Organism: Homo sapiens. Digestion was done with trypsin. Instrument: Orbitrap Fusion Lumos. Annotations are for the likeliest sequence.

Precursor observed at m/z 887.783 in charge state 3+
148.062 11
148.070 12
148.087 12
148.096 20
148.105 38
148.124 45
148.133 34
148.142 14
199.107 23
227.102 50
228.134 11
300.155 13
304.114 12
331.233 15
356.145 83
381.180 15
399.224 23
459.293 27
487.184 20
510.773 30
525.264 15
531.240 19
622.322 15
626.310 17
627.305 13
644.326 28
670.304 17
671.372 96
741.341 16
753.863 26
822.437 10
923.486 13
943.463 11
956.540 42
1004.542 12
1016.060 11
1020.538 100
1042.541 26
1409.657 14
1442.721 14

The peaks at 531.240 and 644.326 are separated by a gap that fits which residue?
The spacing comes out at 113.086. That corresponds to leucine or isoleucine (L/I), residue mass 113.084.

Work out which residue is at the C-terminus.
The residue is lysine (K).

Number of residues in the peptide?
The peptide has 24 residues.

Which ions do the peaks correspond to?
381.180 y3 +SM[+15.9949]K, 622.322 y5 +LQ, 822.437 y7 +TV, 923.486 y8 +T, 1020.538 y9 +P, 510.773 y9++, 1409.657 y12 +EEM, 753.863 y13++ +P, 304.114 b3 +TDS, 531.240 b5 +IN, 644.326 b6 +I, 1042.541 b10, 956.540 y9-CH4SO, 1442.721 y13-CH4SO, 626.310 b6-H2O, 300.155 int. LAD, 356.145 int. PEE, 399.224 int. LADV, 487.184 int. PEEM

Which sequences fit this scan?
TDSINILADVLPEEMPTTVLQSM[+15.9949]K - secure, 99%